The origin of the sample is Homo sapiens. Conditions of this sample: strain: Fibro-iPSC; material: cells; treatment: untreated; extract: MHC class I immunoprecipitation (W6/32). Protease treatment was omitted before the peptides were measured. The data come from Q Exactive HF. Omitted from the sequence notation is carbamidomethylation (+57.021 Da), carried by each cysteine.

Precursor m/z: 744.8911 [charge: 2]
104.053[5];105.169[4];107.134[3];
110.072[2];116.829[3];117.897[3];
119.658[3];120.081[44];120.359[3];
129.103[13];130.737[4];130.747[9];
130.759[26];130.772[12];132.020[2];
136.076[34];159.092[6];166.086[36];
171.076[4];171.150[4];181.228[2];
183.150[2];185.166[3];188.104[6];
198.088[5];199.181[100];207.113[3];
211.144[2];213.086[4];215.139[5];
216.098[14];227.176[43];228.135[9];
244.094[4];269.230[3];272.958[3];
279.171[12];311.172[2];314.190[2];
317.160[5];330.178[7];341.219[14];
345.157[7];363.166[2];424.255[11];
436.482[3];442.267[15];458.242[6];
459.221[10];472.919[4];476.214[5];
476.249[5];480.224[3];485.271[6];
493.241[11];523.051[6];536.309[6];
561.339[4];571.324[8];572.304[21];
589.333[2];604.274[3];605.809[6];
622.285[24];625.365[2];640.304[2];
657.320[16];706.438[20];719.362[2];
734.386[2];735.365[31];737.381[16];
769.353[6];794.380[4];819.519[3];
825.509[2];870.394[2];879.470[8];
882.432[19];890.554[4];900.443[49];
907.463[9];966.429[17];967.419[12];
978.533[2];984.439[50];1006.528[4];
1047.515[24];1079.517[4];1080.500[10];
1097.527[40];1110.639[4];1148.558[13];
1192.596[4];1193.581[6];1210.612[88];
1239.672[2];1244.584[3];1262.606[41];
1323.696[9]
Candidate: IINTFYSNKEIF
Reliability: 99%
Modified residues: none
Calculated monoisotopic mass: 1487.7660 Da
Error: +1.1 ppm
Intensity explained: 61%
Cleavages seen: 8 of 11
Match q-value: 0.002
Measured neutral mass: 1487.768 Da
Order taken from the database: S7-N8, K9-E10
Fragment assignments: 199.181: a2 | 1210.612: b10 | 900.443: y7 | 120.081: imm(F) | 227.176: b2 | 1262.606: y10 | 166.086: y1 | 136.076: imm(Y) | 1047.515: y8 | 572.304: b5-NH3 | 882.432: y7-H2O | 737.381: y6 | 442.267: b4 | 341.219: b3 | 216.098: internal-NT | 1148.558: y9 | 279.171: y2 | 493.241: internal-YSNK | 424.255: b4-H2O | 459.221: internal-SNKE | 1323.696: b11 | 228.135: internal-IN | 571.324: b5-H2O | 330.178: internal-SNK | 345.157: internal-NTF-H2O | 485.271: internal-NKEI | 188.104: internal-NT-CO | 1193.581: b10-NH3 | 605.809: b10^2+ | 536.309: y4 | 476.249: internal-INTF | 198.088: internal-NT-H2O | 561.339: a5 | 1192.596: b10-H2O | 363.166: internal-NTF | 589.333: b5 | 734.386: b6-H2O